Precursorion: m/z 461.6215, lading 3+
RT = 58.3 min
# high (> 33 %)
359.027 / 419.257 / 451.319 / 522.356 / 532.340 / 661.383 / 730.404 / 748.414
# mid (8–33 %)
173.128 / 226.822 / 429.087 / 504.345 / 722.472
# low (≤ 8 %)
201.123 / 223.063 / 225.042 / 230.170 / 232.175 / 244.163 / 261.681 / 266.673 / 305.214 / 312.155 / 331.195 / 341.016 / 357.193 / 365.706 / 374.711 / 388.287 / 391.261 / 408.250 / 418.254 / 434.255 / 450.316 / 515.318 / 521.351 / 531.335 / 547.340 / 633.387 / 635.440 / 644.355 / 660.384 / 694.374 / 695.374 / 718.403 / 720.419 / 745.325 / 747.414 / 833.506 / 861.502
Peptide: [TMTpro]-NLESIAK[TMTpro]
Posterior probability: 0.99
Competing matches: -
Elemental formula: C49[13C]14H109N11[15N]4O18; Explained intensity: 79%; Source protein: Thiol:disulfide interchange protein dsbA (dsbA, Q6MLA8); Organism: Bdellovibrio bacteriovorus; Measured neutral mass: 1381.843 Da
Peak labels:
  173.128 internal SI-28
  201.123 internal SI
  261.681 y2^2
  305.214 tag ion
  391.261 a1
  419.257 b1
  451.319 y1
  504.345 a2
  515.318 b2-17
  522.356 y2
  532.340 b2
  633.387 a3
  635.440 y3
  644.355 b3-17
  661.383 b3
  720.419 a4
  722.472 y4
  730.404 b4-18
  748.414 b4
  833.506 y5-18
  861.502 b5

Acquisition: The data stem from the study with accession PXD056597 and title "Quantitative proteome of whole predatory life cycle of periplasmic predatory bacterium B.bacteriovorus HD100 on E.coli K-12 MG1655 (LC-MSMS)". Species sampled: Bdellovibrio bacteriovorus HD100. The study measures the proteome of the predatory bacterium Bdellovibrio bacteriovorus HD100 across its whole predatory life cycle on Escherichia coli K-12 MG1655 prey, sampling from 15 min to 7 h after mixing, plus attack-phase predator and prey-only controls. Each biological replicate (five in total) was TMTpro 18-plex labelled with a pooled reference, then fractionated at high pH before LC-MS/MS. Recorded for this sample: strain: HD100 and K-12 MG1655; material: cell pellet; genotype: wild type; medium: Ca/HEPES buffer. Cleaved with trypsin. Run on Orbitrap Fusion Lumos.